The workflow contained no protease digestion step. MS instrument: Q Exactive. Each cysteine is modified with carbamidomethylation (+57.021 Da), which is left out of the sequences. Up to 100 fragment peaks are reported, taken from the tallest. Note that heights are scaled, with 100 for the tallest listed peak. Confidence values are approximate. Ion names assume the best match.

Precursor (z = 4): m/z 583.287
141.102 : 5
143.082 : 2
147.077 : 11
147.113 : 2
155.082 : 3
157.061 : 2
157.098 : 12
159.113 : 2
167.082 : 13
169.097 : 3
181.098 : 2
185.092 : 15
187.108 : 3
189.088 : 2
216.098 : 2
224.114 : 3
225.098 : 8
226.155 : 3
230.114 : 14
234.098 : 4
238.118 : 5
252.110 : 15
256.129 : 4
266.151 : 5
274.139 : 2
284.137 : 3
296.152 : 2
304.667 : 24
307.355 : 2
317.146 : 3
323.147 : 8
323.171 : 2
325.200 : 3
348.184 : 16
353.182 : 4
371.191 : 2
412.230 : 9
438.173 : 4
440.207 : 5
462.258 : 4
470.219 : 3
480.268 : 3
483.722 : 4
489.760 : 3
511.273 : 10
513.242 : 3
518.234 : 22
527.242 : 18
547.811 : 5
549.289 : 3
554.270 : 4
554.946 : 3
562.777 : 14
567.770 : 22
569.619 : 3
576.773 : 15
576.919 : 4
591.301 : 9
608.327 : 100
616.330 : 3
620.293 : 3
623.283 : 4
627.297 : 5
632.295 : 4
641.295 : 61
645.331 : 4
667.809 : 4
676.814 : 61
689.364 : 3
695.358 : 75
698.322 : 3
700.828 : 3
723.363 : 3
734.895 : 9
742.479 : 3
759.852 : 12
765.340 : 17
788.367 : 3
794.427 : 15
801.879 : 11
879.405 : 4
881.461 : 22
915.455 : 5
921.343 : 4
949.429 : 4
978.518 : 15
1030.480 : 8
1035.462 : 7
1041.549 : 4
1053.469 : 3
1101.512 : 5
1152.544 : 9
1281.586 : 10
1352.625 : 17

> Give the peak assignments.
y1 +Q = 147.08 | y2 +H = 284.14 | y4 +AR = 511.27 | y5 +P = 608.33 | y5++ = 304.67 | y6 +S = 695.36 | y6++ = 348.18 | y7 +V = 794.43 | y8 +S = 881.46 | y9 +P = 978.52 | y9++ = 489.76 | b3 +GGH = 252.11 | b4 +A = 323.15 | b5 +D = 438.17 | b9 = 879.41 | b9++ = 440.21 | b10++ +S = 483.72 | b11 +S = 1053.47 | b11++ = 527.24 | b12 +V = 1152.54 | b12++ = 576.77 | b13 +E = 1281.59 | b13++ = 641.30 | b14 +A = 1352.63 | b14++ = 676.81 | y5-NH3 = 591.30 | y5-NH3++ = 296.15 | b3-H2O = 234.10 | b7-H2O++ = 317.15 | b11-H2O = 1035.46 | b11-H2O++ = 518.23 | b12-H2O++ = 567.77 | b13-H2O++ = 632.30 | b14-H2O++ = 667.81 | b16-H2O++ = 759.85 | a3 = 224.11 | AP-CO internal = 141.10 | PS-CO internal = 157.10 | VS-CO internal = 159.11 | PS-H2O internal = 167.08 | AP internal = 169.10 | PS internal = 185.09 | VS internal = 187.11 | APS-H2O internal = 238.12 | APS internal = 256.13 | VSS internal = 274.14 | PAR internal = 325.20 | PSVS internal = 371.19 | SPAR internal = 412.23 | PARH internal = 462.26

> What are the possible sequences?
GGHADGREVSSVEAPSVSPARHQ
Confidence in the match: secure, 99%

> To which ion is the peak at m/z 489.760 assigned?
Peak at m/z 489.760, assigned y9++: the last 9 residues (PSVSPARHQ), charge 2+.